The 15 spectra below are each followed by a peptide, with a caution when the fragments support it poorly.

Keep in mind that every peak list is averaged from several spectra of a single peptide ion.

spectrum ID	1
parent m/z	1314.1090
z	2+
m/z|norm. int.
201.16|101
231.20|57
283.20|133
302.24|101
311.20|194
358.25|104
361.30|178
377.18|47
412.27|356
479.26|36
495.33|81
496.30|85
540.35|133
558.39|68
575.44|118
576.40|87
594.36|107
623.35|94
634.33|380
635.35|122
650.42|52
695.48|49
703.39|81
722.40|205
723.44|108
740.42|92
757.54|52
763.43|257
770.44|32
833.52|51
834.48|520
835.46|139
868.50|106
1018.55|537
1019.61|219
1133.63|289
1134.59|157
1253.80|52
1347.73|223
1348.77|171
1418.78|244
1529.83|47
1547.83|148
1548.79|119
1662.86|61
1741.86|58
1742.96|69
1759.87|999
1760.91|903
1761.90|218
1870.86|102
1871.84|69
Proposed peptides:
  YFTVTGAQPDEATLDALAESGEGER - 0.99
Assigned peaks: 283.20 a2+; 311.20 b2+; 361.30 y3+; 412.27 b3+; 594.36 b5-H2O+; 634.33 y6+; 635.35 y6+ iso1; 722.40 b7-H2O+; 723.44 b7-H2O+ iso1; 740.42 b7+; 763.43 y7+; 834.48 y8+; 835.46 y8+ iso1; 868.50 b8+; 1018.55 y10+; 1019.61 y10+ iso1; 1133.63 y11+; 1134.59 y11+ iso1; 1347.73 y13+; 1348.77 y13+ iso1; 1418.78 y14+; 1529.83 y15-H2O+; 1547.83 y15+; 1548.79 y15+ iso1; 1741.86 y17-H2O+; 1742.96 y17-NH3+; 1759.87 y17+; 1760.91 y17+ iso1; 1870.86 y18-NH3+; 1871.84 y18-NH3+ iso1

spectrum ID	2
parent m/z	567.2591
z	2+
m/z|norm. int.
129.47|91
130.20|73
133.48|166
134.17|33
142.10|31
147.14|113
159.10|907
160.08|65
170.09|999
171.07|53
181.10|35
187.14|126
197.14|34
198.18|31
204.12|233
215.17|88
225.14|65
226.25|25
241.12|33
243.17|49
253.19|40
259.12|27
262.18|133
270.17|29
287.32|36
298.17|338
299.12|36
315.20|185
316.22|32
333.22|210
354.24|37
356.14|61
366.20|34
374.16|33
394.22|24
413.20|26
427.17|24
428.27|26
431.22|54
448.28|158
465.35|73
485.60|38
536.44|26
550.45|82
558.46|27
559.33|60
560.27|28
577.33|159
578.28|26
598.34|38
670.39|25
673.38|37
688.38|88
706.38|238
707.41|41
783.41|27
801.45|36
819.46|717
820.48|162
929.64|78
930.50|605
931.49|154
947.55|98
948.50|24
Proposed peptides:
  WQLEEDADK - 0.99
Assigned peaks: 130.20 y1-NH3+; 147.14 y1+; 262.18 y2+; 287.32 a2+; 298.17 b2-NH3+; 315.20 b2+; 333.22 y3+; 428.27 b3+; 431.22 y4-NH3+; 448.28 y4+; 558.46 prec-H2O++; 559.33 y5-H2O+; 577.33 y5+; 578.28 y5+ iso1; 688.38 y6-H2O+; 706.38 y6+; 707.41 y6+ iso1; 783.41 b6-H2O+; 819.46 y7+; 820.48 y7+ iso1; 930.50 y8-NH3+; 931.49 y8-NH3+ iso1; 947.55 y8+; 948.50 y8+ iso1

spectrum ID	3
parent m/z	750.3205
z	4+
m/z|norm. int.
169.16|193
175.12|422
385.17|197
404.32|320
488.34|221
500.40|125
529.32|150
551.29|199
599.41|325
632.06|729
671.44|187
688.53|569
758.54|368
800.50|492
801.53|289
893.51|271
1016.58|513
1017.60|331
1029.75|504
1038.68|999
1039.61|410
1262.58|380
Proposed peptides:
  VSSVDGGSSFDGPDDNSLDMSESDGHTRK - 0.90
Assigned peaks: 169.16 b2-H2O+; 404.32 y3+; 488.34 b5+; 632.06 y11++; 671.44 b8-H2O+; 688.53 y12++; 800.50 y7+; 801.53 y7+ iso1; 1016.58 y9+; 1017.60 y9+ iso1; 1038.68 y19++; 1262.58 y11+

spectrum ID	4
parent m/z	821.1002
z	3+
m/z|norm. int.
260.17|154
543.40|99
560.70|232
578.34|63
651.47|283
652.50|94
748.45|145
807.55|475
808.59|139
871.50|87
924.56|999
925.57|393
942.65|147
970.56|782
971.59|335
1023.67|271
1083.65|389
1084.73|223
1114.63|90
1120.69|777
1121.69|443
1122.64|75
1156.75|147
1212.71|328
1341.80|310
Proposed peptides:
  VQSLHLEYIEEPVSSVYDLIK - 0.90
Assigned peaks: 260.17 y2+; 560.70 y10++; 651.47 y5+; 652.50 y5+ iso1; 807.55 b7+; 808.59 b7+ iso1; 924.56 y8+; 925.57 y8+ iso1; 942.65 a8+; 970.56 b8+; 971.59 b8+ iso1; 1023.67 y9+; 1083.65 b9+; 1084.73 b9+ iso1; 1120.69 y10+; 1121.69 y10+ iso1; 1212.71 b10+; 1341.80 b11+

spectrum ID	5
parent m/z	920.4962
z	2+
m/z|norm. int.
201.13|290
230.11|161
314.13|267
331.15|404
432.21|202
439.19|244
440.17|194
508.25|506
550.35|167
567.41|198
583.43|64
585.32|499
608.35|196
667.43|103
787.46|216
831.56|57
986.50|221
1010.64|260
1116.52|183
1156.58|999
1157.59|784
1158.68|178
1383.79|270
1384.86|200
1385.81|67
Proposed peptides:
  VTAGQQVFDSSVLFTIK - 0.90
Assigned peaks: 201.13 b2+; 439.19 b5-H2O+; 508.25 y4+; 567.41 b6-H2O+; 585.32 b6+; 667.43 b7-NH3+; 831.56 b8+; 1156.58 y10+; 1157.59 y10+ iso1; 1383.79 y12+; 1384.86 y12+ iso1

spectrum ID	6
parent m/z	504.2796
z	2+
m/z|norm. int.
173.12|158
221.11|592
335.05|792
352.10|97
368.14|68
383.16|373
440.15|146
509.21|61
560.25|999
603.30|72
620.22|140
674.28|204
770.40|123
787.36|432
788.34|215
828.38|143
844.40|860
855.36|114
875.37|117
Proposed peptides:
  YGNLTALQK - 0.99
Assigned peaks: 221.11 b2+; 335.05 b3+; 560.25 y5+; 603.30 b6-NH3+; 620.22 b6+; 770.40 y7-NH3+; 787.36 y7+; 788.34 y7+ iso1; 844.40 y8+

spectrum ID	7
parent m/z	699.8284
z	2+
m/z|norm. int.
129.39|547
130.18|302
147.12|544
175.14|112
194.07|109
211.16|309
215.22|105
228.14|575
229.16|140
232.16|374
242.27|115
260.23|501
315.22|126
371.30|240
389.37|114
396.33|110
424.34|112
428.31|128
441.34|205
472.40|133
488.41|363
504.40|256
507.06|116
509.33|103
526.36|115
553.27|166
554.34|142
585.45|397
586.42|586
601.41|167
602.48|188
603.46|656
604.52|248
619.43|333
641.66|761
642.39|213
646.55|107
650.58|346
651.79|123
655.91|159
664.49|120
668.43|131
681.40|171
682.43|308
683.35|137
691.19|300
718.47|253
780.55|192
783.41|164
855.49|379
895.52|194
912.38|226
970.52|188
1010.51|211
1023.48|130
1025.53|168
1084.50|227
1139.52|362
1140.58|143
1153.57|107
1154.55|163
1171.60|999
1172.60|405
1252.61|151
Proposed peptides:
  VQSNDHVDDELK - 0.99
Assigned peaks: 147.12 y1+; 211.16 b2-NH3+; 228.14 b2+; 242.27 y2-H2O+; 260.23 y2+; 315.22 b3+; 371.30 y3-H2O+; 389.37 y3+; 428.31 y7++; 504.40 y4+; 526.36 b5-H2O+; 586.42 y10++; 601.41 y5-H2O+; 619.43 y5+; 650.58 y11++; 681.40 b6+; 691.19 prec-H2O++; 718.47 y6+; 780.55 b7+; 855.49 y7+; 895.52 b8+; 970.52 y8+; 1010.51 b9+; 1084.50 y9+; 1139.52 b10+; 1140.58 b10+ iso1; 1153.57 y10-H2O+; 1154.55 y10-NH3+; 1171.60 y10+; 1172.60 y10+ iso1; 1252.61 b11+

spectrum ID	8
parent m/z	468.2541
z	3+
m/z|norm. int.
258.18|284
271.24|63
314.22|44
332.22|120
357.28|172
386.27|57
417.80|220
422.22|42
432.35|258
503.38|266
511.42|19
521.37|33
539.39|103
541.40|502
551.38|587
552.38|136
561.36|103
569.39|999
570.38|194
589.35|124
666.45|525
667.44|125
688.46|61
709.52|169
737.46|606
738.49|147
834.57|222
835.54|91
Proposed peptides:
  VREPSPAYAWVK - 0.90
Assigned peaks: 357.28 a3+; 417.80 y7++; 432.35 y3+; 503.38 y4+; 541.40 a5+; 551.38 b5-H2O+; 569.39 b5+; 570.38 b5+ iso1; 666.45 y5+ or b6+; 737.46 y6+ or b7+; 834.57 y7+; 835.54 y7+ iso1

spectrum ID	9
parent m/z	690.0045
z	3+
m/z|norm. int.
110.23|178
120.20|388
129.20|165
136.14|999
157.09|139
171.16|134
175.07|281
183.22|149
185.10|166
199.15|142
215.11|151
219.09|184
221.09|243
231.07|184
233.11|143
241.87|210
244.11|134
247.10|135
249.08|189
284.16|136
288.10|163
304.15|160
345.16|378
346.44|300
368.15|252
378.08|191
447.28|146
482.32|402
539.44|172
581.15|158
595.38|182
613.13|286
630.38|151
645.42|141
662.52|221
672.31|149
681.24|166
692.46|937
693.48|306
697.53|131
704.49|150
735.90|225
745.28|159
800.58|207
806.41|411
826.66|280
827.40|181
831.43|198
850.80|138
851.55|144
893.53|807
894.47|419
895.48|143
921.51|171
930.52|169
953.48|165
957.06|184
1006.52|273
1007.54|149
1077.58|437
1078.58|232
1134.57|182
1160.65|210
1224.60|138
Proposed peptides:
  YGM(+15.99)TEFVM(+15.99)ALSNPLHGIR - 0.99
Assigned peaks: 120.20 immonium F; 136.14 immonium Y; 157.09 y1-H2O+; 175.07 y1+; 221.09 b2+; 288.10 y2+; 345.16 y3+; 368.15 b3+; 447.28 y8++; 482.32 y4+; 539.44 y10++; 595.38 y5+; 613.13 y11++; 662.52 y12++; 692.46 y6+; 693.48 y6+ iso1; 735.90 y13++; 745.28 b6+; 800.58 y14++; 806.41 y7+; 850.80 y15++; 893.53 y8+; 894.47 y8+ iso1; 1006.52 y9+; 1007.54 y9+ iso1; 1077.58 y10+; 1078.58 y10+ iso1; 1224.60 y11+

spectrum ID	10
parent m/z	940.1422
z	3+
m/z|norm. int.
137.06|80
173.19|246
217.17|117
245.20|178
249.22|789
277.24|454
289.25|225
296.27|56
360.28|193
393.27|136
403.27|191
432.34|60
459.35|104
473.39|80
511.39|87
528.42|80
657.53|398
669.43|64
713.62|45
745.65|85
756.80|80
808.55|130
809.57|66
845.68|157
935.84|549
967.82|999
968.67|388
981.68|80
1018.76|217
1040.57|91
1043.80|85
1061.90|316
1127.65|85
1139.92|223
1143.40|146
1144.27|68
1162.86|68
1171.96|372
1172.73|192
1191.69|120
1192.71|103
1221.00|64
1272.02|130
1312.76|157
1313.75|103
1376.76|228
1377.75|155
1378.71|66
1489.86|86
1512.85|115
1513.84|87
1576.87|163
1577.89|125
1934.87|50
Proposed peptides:
  YLSLGYSTPFLSLGQSHM(+15.99)YPSLAAAK - 0.99
Assigned peaks: 249.22 a2+; 277.24 b2+; 289.25 y3+; 360.28 y4+; 459.35 b4-H2O+; 473.39 y5+; 657.53 y7+; 669.43 a6+; 745.65 y14++; 845.68 y16++; 967.82 y18++; 1061.90 y20++; 1143.40 y21++; 1162.86 y22-H2O++; 1171.96 y22++; 1191.69 y11+; 1192.71 y11+ iso1; 1272.02 y24++; 1312.76 b12-NH3+; 1313.75 b12-NH3+ iso1; 1376.76 y13+; 1377.75 y13+ iso1; 1489.86 y14+; 1576.87 y15+; 1577.89 y15+ iso1

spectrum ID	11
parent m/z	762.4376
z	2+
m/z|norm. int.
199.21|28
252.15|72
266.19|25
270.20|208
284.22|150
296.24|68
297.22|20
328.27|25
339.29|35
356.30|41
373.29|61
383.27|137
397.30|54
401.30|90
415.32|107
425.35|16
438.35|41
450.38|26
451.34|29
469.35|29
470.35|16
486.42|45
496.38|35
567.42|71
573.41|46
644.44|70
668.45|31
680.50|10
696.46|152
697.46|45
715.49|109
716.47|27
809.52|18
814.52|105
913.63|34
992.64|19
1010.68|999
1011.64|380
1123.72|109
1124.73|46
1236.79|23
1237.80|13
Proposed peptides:
  VSTLLPVVAAEEPAK - 0.99
Assigned peaks: 270.20 b3-H2O+; 373.29 a4+; 383.27 b4-H2O+; 401.30 b4+; 486.42 a5+; 496.38 b5-H2O+; 573.41 y5+; 644.44 y6+; 715.49 y7+; 716.47 y7+ iso1; 809.52 b8+; 814.52 y8+; 913.63 y9+; 992.64 y10-H2O+; 1010.68 y10+; 1011.64 y10+ iso1; 1123.72 y11+; 1124.73 y11+ iso1; 1236.79 y12+; 1237.80 y12+ iso1

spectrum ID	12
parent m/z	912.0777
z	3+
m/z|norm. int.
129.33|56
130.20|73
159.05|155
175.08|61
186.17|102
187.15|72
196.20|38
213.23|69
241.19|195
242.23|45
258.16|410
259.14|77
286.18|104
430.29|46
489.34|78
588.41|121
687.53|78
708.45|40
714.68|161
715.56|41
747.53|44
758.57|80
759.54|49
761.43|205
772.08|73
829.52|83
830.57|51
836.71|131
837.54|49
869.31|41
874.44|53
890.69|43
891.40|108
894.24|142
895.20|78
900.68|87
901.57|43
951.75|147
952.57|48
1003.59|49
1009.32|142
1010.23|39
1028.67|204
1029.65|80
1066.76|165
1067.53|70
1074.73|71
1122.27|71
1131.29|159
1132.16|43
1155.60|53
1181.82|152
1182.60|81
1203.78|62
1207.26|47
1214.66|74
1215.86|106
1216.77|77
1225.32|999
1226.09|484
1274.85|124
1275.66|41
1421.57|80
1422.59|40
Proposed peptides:
  WVSTEDDDDEDRAGDGAAAAVVGAVSR - 0.99
Assigned peaks: 175.08 y1+; 258.16 a2+; 286.18 b2+; 489.34 y5+; 588.41 y6+; 687.53 y7+; 714.68 y16++; 758.57 y8+; 759.54 y8+ iso1; 772.08 y17++; 829.52 y9+; 830.57 y9+ iso1; 836.71 y18++; 894.24 y19++; 900.68 y10+; 901.57 y10+ iso1; 951.75 y20++; 1009.32 y21++; 1028.67 y12+; 1029.65 y12+ iso1; 1066.76 y22++; 1131.29 y23++; 1181.82 y24++; 1225.32 y25++; 1274.85 y26++

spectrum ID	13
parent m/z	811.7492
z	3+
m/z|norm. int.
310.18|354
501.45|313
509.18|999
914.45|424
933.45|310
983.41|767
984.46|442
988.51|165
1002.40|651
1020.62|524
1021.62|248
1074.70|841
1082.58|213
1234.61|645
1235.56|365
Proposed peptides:
  VVSPEGETGMLVVDSVVPEGPAHK - 0.60
Assigned peaks: 509.18 y5+; 933.45 y9+; 1020.62 y10+; 1021.62 y10+ iso1; 1074.70 y21++; 1082.58 b11-H2O+; 1234.61 y12+; 1235.56 y12+ iso1

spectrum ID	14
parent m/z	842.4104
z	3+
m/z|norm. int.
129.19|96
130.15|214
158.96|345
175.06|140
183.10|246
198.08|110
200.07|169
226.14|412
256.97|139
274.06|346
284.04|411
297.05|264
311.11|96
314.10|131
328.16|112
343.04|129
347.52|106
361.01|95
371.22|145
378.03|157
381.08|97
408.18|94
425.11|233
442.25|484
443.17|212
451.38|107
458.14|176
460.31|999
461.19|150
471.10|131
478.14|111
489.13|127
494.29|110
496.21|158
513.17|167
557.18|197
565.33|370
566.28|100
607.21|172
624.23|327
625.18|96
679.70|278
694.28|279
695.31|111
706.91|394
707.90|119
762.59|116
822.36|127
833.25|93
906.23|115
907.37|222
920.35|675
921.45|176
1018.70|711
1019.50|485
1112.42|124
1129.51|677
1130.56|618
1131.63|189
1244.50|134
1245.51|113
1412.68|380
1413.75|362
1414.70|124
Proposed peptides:
  WSSQPQAQ(+0.98)AQPADPIPQHDAPVR - 0.35
  WSSQPQAQAQ(+0.98)PADPIPQHDAPVR - 0.30
  WSSQPQ(+0.98)AQAQPADPIPQHDAPVR - 0.30
These differ only in where the modification sits.
Assigned peaks, assuming the first: 158.96 immonium W; 175.06 y1+; 274.06 b2+ or y2+; 343.04 b3-H2O+; 361.01 b3+; 371.22 y3+; 442.25 y4+; 460.31 y8++; 471.10 b4-H2O+; 489.13 b4+; 557.18 y5+; 565.33 y10++; 679.70 y19+++; 694.28 y6+; 695.31 y6+ iso1; 706.91 y13++; 822.36 y7+; 907.37 b17-H2O++; 1018.70 y19++; 1129.51 y10+; 1244.50 y11+; 1245.51 y11+ iso1; 1412.68 y13+; 1413.75 y13+ iso1

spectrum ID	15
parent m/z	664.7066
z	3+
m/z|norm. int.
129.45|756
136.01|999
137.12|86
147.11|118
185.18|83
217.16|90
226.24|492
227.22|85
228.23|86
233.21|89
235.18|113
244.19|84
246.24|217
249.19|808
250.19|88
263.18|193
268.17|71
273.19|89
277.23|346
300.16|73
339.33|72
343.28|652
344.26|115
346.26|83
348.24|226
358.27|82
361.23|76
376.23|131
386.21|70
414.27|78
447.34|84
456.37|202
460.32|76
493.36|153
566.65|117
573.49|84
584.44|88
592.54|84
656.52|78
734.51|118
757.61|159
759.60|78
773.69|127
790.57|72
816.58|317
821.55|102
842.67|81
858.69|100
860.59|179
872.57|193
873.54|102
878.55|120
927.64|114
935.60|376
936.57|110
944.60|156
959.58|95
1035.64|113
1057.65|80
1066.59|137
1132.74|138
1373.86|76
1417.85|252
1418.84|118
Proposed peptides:
  YLAVKPSTPYDTTVLPKV - 0.99
Assigned peaks: 136.01 immonium Y; 228.23 y2-H2O+; 246.24 y2+; 249.19 a2+; 277.23 b2+; 343.28 y3+; 348.24 b3+; 447.34 b4+; 456.37 y4+; 656.52 y6+; 757.61 y7+; 759.60 b7+; 773.69 y14++; 816.58 b15-H2O++; 858.69 y16++; 860.59 b8+; 872.57 y8+; 873.54 y8+ iso1; 1035.64 y9+; 1132.74 y10+; 1417.85 y13+; 1418.84 y13+ iso1

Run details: The sample derives from Zea mays. Tandem mass spectra were obtained by HCD. Fragment m/z values are accurate only to about 0.5.